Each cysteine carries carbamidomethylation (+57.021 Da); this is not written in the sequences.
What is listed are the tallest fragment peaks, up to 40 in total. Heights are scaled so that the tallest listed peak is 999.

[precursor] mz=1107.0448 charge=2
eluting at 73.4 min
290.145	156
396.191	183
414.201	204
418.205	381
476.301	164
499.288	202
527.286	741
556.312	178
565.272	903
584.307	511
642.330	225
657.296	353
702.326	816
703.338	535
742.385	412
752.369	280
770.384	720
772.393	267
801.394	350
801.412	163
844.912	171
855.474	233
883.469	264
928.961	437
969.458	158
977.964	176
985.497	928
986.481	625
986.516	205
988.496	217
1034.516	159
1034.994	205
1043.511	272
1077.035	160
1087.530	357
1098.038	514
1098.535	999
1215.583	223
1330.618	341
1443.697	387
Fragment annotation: [(290.145, "y(2)"), (418.205, "y(3)"), (565.272, "y(4)"), (702.326, "y(5)"), (801.394, "y(6)"), (928.961, "y(16)++"), (985.497, "y(17)++"), (414.201, "b(5)"), (1098.535, "b(11)"), (1034.516, "y(18)-NH3++"), (396.191, "b(5)-H2O"), (1098.038, "parent-H2O++")]
Ranking:
1. GADIGVGWVDQTGRVHFQDR: good
Elemental formula: C96H145N31O30 | Calculated monoisotopic mass: 2212.0774 Da | Intensity explained: 41% | Bonds covered: 9 of 19 | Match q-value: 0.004

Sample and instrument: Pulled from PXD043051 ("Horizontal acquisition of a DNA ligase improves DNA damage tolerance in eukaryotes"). Derived from Adineta vaga. The protease here was trypsin. Data acquired on timsTOF Pro.